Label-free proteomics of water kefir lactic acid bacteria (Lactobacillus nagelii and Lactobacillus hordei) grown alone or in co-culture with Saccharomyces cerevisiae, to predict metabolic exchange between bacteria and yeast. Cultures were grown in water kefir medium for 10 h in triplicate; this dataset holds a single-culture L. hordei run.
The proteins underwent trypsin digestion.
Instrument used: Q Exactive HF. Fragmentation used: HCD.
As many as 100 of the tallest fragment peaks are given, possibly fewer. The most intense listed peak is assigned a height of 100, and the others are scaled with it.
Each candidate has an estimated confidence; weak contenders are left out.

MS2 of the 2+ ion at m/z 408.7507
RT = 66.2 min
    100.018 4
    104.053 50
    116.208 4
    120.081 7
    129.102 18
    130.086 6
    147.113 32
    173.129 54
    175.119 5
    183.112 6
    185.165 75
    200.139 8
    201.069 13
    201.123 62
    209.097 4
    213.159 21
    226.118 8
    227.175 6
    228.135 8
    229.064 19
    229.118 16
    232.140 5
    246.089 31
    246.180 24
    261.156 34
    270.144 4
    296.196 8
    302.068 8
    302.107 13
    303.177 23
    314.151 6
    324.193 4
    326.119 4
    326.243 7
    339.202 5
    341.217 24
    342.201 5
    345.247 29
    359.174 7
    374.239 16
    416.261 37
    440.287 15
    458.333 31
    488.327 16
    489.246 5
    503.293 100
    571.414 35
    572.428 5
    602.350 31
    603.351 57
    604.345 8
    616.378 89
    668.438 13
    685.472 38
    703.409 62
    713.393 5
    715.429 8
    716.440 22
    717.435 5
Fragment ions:
147.11  y1
246.18  y2
345.25  y3
458.33  y4
571.41  y5
685.47  y6
246.09  b2
359.17  b3
129.10  y1-H2O
130.09  y1-NH3
668.44  y6-NH3
229.06  b2-NH3
326.24  int(IIV)
341.22  int(NII)
440.29  int(NIIV)
104.05  imm(M)
Call: MNIIVVK (fairly confident)
Molecular formula: C37H69N9O9S | Theoretical neutral mass: 815.4939 Da | Precursor mass error: -8.6 ppm | Intensity explained: 30% | Bond coverage: 6 of 6 | Protein match: Glucosamine-6-phosphate deaminase (nagB, A0A3S6QMI4) | Protein positions: 1-7 | Neutral mass: 815.487 Da | Residues whose order the peaks leave open: none